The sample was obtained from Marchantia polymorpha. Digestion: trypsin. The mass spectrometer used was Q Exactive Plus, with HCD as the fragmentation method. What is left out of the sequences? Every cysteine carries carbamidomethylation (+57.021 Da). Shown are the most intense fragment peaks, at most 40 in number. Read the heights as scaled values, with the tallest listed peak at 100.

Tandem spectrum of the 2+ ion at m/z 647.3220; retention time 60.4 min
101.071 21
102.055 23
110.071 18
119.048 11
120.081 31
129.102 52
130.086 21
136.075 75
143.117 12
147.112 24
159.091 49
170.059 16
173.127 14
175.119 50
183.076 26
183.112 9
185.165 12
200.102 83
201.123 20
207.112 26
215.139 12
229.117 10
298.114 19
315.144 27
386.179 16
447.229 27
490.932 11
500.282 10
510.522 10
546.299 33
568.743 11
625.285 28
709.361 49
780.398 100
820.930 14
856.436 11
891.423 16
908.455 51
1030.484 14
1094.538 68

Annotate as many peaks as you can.
y7	780.40
b2	200.10
Y immonium	136.08
y9	1094.54
y8	908.46
y1	175.12
W immonium	159.09
y6	709.36
y5	546.30
internal QW	315.14
y4	447.23
b2-NH3	183.08
Q immonium	101.07
y8-NH3	891.42
b3	386.18

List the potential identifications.
AQWQAYVSANR, near certain

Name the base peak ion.
m/z 780.398 is assigned as y7, that is, the last 7 residues (AYVSANR), charge 1+.

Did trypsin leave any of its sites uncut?
There are none.